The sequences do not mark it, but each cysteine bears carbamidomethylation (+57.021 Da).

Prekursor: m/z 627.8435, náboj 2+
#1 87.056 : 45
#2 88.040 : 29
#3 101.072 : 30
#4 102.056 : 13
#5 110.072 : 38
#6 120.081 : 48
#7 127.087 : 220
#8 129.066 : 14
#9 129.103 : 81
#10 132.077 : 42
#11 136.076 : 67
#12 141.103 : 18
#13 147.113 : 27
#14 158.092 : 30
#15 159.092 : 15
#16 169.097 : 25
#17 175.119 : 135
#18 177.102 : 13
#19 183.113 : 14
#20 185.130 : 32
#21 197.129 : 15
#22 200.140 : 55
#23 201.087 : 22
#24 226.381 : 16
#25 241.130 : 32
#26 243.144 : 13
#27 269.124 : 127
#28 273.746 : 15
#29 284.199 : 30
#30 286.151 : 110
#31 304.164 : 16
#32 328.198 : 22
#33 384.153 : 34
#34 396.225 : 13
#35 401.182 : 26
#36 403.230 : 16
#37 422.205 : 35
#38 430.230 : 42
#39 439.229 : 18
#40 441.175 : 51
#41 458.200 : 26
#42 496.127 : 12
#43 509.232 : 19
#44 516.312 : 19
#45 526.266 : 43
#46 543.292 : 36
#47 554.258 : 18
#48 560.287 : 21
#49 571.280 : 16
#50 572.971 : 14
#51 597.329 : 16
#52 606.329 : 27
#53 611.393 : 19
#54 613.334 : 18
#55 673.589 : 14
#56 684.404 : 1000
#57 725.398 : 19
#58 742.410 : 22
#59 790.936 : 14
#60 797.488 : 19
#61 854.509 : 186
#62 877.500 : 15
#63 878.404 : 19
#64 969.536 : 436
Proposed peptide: NK(carb)DGIPAIVER
Match confidence: 85%
Competing matches: another sequence or form (15%)
Elemental formula: C53H91N17O18
Calculated mass: 1253.6728 Da
Bonds covered: 8 of 10
Organism: Pseudomonas aeruginosa
Order taken from the database: N1-K2, P6-A7
Peaks accounted for: 175.119: y1 +R, 304.164: y2 +E, 403.230: y3 +V, 516.312: y4 +I, 684.404: y6 +PA, 797.488: y7 +I, 854.509: y8 +G, 969.536: y9 +D, 286.151: b2 +NK(carb), 401.182: b3 +D, 458.200: b4 +G, 571.280: b5 +I, 158.092: y1-NH3, 269.124: b2-NH3, 384.153: b3-NH3, 441.175: b4-NH3, 554.258: b5-NH3, 87.056: a1, 543.292: a5, 141.103: int. PA-CO, 169.097: int. PA, 185.130: int. AI, 284.199: int. AIV, 88.040: D immonium, 102.056: E immonium

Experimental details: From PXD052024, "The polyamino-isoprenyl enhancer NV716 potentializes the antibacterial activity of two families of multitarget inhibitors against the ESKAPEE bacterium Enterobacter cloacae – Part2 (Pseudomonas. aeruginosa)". Sample: Pseudomonas aeruginosa BWHPSA046. Experimental condition: strain: PAO1; material: total cell lysate; extract: streptavidin enrichment of desthiobiotin-clicked proteins. Proteins were cut into peptides with trypsin. Data acquired on Q Exactive Plus. Note that fragments of known charge are reported as if singly charged.